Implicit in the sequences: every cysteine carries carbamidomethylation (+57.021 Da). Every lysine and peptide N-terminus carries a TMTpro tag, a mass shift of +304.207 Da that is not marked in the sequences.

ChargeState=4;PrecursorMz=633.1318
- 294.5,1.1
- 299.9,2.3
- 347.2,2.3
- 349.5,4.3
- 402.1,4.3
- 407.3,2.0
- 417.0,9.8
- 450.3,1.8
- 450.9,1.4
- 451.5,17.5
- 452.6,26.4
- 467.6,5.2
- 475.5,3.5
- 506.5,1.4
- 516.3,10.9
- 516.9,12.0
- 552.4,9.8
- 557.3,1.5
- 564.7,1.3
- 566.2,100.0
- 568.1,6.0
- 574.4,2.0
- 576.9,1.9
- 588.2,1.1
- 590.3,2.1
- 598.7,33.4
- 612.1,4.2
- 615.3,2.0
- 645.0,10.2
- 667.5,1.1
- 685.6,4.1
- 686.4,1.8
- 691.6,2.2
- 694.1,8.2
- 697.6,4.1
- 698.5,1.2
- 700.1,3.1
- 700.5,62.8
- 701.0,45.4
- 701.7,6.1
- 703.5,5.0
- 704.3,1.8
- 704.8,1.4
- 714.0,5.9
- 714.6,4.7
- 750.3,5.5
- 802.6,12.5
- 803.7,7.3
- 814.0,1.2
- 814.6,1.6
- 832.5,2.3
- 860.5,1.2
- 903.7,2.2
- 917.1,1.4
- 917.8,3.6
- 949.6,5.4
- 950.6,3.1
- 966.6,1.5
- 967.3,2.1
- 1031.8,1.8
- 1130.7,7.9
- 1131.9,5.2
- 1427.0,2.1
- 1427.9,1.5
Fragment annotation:
y1: 451.5
y2: 598.7
y2^2+: 299.9
y3: 697.6
y3^2+: 349.5
y7^2+: 552.4
y10^2+: 700.5
y11^2+: 750.3
b4: 685.6
b5: 832.5
b5^2+: 417.0
b6: 903.7
b6^2+: 452.6
b7^2+: 516.3
b8: 1130.7
b8^2+: 566.2
b11: 1427.0
b11^2+: 714.0
b4 M+1: 686.4
y3 M+1: 698.5
b8 M+1: 1131.9
b11 M+1: 1427.9
Possible peptides:
1. PPSVFAQVPQAPPVLVFK - secure
Modifications: only the fixed ones; Precursor error: -1.4 ppm; Matched intensity: 63%; Bonds covered: 9 of 17; Protein's organism: Mus musculus; Precursor neutral mass: 2528.498 Da

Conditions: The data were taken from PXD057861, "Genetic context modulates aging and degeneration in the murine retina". The analysed material came from Mus musculus. The digest was prepared with trypsin. Mass spectrometer Orbitrap Eclipse, fragmentation CID. Fragments were measured at unit resolution, so match them within 0.5 m/z.